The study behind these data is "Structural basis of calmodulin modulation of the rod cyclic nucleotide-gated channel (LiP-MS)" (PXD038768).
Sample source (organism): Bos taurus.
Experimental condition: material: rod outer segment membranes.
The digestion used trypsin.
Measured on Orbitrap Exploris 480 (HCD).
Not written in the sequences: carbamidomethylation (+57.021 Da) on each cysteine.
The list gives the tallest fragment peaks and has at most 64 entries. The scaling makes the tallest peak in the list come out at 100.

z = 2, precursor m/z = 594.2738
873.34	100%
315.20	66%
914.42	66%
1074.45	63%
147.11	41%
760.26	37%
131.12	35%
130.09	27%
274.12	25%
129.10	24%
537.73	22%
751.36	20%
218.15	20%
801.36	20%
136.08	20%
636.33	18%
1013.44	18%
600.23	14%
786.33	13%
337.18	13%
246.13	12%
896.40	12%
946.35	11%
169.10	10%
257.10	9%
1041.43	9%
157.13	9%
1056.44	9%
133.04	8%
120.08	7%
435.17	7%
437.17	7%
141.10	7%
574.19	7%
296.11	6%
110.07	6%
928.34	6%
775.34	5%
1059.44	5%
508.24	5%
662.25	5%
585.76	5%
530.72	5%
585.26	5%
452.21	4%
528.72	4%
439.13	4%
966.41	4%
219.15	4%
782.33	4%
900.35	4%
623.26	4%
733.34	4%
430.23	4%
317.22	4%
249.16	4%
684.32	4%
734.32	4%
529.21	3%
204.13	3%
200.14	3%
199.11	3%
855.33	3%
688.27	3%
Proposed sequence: ICYDALDPAK and a sodium ion in place of a proton (+21.982 Da), position not fixed by the fragments, probability 90%
Protein's organism: Bos taurus
Fragment annotation: y1-H2O at 129.10; y1-NH3 at 130.09; Imm-C(cam) at 133.04; Imm-Y at 136.08; int. PA-CO at 141.10; y1 at 147.11; int. PA at 169.10; y2-H2O at 200.14; y2 at 218.15; a2 at 246.13; b2 at 274.12; y3 at 315.20; y4 at 430.23; y9-H2O++ at 528.72; y9-NH3++ at 529.21; y9++ at 537.73; b4 at 574.19; precursor-H2O++ at 585.26; precursor-NH3++ at 585.76; y7-H2O at 733.34; y7 at 751.36; b7-H2O at 855.33; b7 at 873.34; y8-H2O at 896.40; y8 at 914.42; a9 at 1013.44; b9 at 1041.43; y9-H2O at 1056.44; y9 at 1074.45